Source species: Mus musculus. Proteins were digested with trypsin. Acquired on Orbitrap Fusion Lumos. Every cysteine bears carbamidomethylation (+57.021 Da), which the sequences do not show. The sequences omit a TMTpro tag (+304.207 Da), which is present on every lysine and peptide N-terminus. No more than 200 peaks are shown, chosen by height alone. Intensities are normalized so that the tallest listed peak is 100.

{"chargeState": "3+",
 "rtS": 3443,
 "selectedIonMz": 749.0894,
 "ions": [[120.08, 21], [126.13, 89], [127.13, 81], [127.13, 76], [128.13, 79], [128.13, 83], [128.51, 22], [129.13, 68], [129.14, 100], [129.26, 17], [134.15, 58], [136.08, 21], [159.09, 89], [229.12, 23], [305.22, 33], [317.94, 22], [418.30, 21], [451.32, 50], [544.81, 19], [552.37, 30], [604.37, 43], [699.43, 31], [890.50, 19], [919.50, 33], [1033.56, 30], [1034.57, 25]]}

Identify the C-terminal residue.
That is lysine (K).

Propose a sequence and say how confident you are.
IEGLDSNVWVEFTK (99%)

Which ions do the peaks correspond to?
451.32 [y1 +K] | 552.37 [y2 +T] | 699.43 [y3 +F] | 418.30 [b1 +I] | 604.37 [b3 +EG] | 1033.56 [b7] | 229.12 [internal-LD] | 120.08 [imm F] | 159.09 [imm W] | 305.22 [tag ion] | 126.13 [tag reporter] | 127.13 [tag reporter] | 127.13 [tag reporter] | 128.13 [tag reporter] | 128.13 [tag reporter] | 129.13 [tag reporter] | 129.14 [tag reporter] | 134.15 [tag reporter] | 1034.57 [b7 isotope]

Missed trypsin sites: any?
Missed sites: 0.